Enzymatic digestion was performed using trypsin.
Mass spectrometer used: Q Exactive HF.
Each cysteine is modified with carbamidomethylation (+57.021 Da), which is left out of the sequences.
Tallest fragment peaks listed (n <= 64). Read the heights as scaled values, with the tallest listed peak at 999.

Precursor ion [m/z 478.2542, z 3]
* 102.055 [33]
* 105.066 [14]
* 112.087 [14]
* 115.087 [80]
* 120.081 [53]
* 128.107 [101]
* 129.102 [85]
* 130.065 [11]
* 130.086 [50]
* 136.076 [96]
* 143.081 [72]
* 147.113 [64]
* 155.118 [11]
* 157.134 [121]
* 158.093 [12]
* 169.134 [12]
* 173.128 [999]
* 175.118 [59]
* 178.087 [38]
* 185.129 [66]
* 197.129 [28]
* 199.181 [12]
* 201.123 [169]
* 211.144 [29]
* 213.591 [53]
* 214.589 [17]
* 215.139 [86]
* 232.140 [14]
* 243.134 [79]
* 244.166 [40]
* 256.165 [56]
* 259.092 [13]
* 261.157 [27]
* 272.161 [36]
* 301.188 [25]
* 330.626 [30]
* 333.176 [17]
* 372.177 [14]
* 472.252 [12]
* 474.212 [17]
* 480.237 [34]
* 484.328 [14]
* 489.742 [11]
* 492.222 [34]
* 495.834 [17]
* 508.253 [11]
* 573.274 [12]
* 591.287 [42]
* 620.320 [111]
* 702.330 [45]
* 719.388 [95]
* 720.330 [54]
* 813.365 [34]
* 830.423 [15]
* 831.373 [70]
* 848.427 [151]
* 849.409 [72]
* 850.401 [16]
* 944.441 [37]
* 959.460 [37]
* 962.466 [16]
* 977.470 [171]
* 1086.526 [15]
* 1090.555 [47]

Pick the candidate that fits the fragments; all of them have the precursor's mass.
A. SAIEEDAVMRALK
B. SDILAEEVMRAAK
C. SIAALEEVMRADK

Choose C, SIAALEEVMRADK.

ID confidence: very high
Peaks accounted for: 173.128 [a2] | 977.470 [y8] | 201.123 [b2] | 848.427 [y7] | 157.134 [IA-28 internal] | 620.320 [y5] | 719.388 [y6] | 215.139 [LE-28 internal] | 129.102 [y1-18] | 115.087 [AA-28 internal] | 243.134 [LE internal] | 143.081 [AA internal] | 185.129 [IA internal] | 147.113 [y1] | 256.165 [IAA internal] | 130.086 [y1-17] | 1090.555 [y9] | 244.166 [a3] | 959.460 [y8-18] | 272.161 [b3] | 480.237 [y8-18(2+)] | 102.055 [Imm-E] | 333.176 [y3] | 474.212 [MRAD internal] | 830.423 [y7-18] | 112.087 [Imm-R-17] | 372.177 [LEE internal] | 259.092 [EE internal] | 472.252 [parent-18(3+)]